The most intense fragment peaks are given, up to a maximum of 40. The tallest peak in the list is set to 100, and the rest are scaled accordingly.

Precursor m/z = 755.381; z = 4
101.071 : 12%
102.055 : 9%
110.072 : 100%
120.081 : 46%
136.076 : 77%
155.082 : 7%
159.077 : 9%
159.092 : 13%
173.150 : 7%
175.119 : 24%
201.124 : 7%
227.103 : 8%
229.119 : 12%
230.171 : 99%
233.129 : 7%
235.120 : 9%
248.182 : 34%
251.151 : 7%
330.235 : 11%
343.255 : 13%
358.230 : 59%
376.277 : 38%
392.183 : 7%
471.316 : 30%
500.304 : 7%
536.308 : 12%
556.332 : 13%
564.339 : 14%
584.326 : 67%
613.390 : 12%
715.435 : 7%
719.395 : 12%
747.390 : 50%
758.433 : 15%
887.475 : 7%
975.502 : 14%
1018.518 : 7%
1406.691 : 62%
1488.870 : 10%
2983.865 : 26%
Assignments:
* 101.071 = immonium Q
* 102.055 = immonium E
* 110.072 = immonium H
* 136.076 = immonium Y
* 159.077 = TG internal
* 159.092 = immonium W
* 175.119 = y1
* 201.124 = LD-CO internal
* 227.103 = PE internal
* 229.119 = LD internal
* 230.171 = intact tag
* 235.120 = HP internal
* 251.151 = LH internal
* 330.235 = a1
* 358.230 = b1
* 392.183 = YLD internal
* 556.332 = a3
* 584.326 = b3
* 719.395 = a4
* 747.390 = b4
* 758.433 = y6
* 887.475 = y7
* 975.502 = b6
* 1018.518 = y8
* 1406.691 = y11
Top candidate: [TMT6plex]-QPEYLDATGGTLHPYQMEGLNWLR
Conf.: fairly confident
Chemical formula: C133[13C]4H205N34[15N]O40S
Calculated mass: 3017.4908 Da
Cleavages seen: 9 of 23
Species: Homo sapiens
Residues the ladder does not order: P2-E3, L5-D6, A7-H13, P14-Q16, G19-L23

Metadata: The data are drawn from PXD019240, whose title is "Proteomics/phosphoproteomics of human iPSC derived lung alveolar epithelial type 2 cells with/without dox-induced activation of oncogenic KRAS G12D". Sample: Homo sapiens. Recorded for this sample: strain: iPSC line with NKX2-1 GFP and SFTPC tdTomato reporters; material: iPSC-derived alveolar epithelial type 2 cells; genotype: doxycycline-inducible KRAS G12D in AAVS1; extract: whole proteome; tmt mix: doxycycline vs vehicle. The enzyme used for digestion was trypsin. Mass spectrometer used: Q Exactive HF-X. Fragment peaks have been charge-reduced to 1+ wherever their charge could be determined.